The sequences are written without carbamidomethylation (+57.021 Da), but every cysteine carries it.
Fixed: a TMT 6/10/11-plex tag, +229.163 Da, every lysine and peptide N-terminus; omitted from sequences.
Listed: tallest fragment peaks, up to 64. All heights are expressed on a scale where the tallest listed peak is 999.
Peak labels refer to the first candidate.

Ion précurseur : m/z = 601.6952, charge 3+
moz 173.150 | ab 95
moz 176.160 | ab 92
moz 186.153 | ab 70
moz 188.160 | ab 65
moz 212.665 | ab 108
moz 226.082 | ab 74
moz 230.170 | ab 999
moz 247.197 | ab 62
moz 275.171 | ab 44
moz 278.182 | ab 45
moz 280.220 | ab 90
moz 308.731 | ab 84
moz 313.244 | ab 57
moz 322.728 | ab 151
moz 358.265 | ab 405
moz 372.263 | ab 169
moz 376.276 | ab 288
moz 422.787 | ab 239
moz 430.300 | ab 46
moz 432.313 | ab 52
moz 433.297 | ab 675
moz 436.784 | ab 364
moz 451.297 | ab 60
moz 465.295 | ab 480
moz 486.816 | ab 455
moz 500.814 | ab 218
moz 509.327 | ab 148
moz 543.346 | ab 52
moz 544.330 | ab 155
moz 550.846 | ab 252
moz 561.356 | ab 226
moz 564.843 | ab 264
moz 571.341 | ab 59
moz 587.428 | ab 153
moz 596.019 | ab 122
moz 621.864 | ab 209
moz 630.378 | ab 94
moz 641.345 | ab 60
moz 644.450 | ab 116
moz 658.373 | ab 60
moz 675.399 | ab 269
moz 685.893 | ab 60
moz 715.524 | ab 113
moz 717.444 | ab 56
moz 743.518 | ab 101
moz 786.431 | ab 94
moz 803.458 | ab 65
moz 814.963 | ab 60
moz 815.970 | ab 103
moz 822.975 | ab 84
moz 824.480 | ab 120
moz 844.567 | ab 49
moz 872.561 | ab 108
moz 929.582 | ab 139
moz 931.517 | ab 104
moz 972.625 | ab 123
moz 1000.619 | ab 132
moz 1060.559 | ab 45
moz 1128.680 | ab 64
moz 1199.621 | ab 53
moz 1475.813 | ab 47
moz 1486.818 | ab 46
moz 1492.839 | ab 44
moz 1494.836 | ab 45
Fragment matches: 230.170 cleaved tag | 433.297 y2 | 465.295 b5^2+ | 358.265 y1-H2O | 436.784 b4^2+ | 376.276 y1 | 675.399 y4 | 564.843 b7^2+ | 561.356 y3 | 500.814 b6^2+ | 621.864 b8^2+ | 372.263 b3^2+ | 544.330 y3-NH3 | 587.428 b1 | 322.728 b2^2+ | 929.582 b5 | 1000.619 b6 | 972.625 a6 | 596.019 precursor-NH3^3+ | 644.450 b2 | 715.524 a3 | 872.561 b4 | 931.517 y7 | 743.518 b3 | 786.431 y5-NH3 | 803.458 y5 | 1128.680 b7 | 685.893 b9^2+ | 658.373 y4-NH3 | 1199.621 y10-NH3 | 543.346 y3-H2O | 844.567 a4 | 1060.559 y8
Hits:
  KGVEGAQNQGK | 0.99
Formula: C69[13C]12H138N19[15N]3O23 | Precursor error: +1.0 ppm | Explained intensity: 69% | Bond coverage: 10 of 10 | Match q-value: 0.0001 | Source protein: Ribosome-binding protein 1 (Rrbp1, Q99PL5) | Taxon: Mus musculus | Neutral mass: 1802.064 Da | Residues the ladder does not order: none

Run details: Derived from Mus musculus. For digestion, trypsin was used. The peptides were measured on Q Exactive HF.